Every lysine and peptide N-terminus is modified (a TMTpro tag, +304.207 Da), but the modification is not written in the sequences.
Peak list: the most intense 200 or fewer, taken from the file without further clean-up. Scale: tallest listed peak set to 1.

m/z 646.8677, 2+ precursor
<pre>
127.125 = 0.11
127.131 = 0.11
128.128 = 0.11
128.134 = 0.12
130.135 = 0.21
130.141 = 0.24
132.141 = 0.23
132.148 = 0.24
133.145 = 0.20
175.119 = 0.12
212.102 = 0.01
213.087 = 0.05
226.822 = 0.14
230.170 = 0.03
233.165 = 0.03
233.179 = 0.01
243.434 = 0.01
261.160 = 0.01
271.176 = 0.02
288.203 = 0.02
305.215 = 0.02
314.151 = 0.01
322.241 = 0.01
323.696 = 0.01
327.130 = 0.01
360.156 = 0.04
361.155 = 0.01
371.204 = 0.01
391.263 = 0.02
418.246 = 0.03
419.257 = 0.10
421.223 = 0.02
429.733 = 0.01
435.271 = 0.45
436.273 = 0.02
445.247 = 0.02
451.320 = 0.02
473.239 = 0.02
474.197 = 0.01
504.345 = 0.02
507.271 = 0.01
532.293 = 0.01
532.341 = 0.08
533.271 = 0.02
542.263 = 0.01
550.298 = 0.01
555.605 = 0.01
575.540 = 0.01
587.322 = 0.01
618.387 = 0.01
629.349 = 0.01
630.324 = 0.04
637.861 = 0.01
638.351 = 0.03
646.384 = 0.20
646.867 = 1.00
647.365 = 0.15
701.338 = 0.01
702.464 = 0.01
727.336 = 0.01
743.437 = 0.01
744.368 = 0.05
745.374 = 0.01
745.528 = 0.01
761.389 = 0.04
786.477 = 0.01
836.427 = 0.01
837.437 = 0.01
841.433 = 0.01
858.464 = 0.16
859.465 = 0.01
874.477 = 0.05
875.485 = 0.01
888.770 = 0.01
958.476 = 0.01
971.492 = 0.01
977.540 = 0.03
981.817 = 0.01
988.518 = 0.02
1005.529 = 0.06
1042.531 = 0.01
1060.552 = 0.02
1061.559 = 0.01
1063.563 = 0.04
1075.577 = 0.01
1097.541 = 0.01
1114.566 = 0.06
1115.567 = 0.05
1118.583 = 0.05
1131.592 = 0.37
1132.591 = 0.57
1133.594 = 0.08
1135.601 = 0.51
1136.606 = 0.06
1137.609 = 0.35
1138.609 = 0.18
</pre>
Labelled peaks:
175.119,y1 +R
288.203,y2 +I
435.271,y3 +F
550.298,y4 +D
761.389,y6 +NP
874.477,y7 +I
419.257,b1 +N
532.341,b2 +I
743.437,b4 +NP
858.464,b5 +D
1005.529,b6 +F
271.176,y2-NH3
418.246,y3-NH3
532.293,y4-H2O
533.271,y4-NH3
630.324,y5-NH3
744.368,y6-NH3
841.433,b5-NH3
391.263,a1
504.345,a2
618.387,a3
977.540,a6
637.861,p-H2O++
638.351,p-NH3++
646.867,p++
327.130,internal NPD
360.156,internal PDF
473.239,internal PDFI
474.197,internal NPDF
305.215,cleaved tag
127.125,reporter
127.131,reporter
128.128,reporter
128.134,reporter
130.135,reporter
130.141,reporter
132.141,reporter
132.148,reporter
133.145,reporter
361.155,internal PDF isotope
436.273,y3 isotope
647.365,p++ isotope
745.374,y6-NH3 isotope
859.465,b5 isotope
875.485,y7 isotope
Match: NINPDFIR
Posterior probability: 0.99
Modifications: only the fixed ones; Elemental formula: C52[13C]7H94N14[15N]2O16; Calculated mass: 1291.7209 Da; Share of listed intensity explained: 58%; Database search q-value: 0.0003; Species: Bdellovibrio bacteriovorus

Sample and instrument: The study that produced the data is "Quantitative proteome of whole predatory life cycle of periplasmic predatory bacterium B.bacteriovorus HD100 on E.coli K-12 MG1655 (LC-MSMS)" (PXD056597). Sample species: Bdellovibrio bacteriovorus HD100. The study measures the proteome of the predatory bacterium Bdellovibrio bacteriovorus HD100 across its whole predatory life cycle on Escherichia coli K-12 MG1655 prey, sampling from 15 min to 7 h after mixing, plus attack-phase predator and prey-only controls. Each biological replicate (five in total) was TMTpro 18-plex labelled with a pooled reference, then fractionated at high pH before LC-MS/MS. The proteins had been digested by trypsin. Instrument = Orbitrap Fusion Lumos.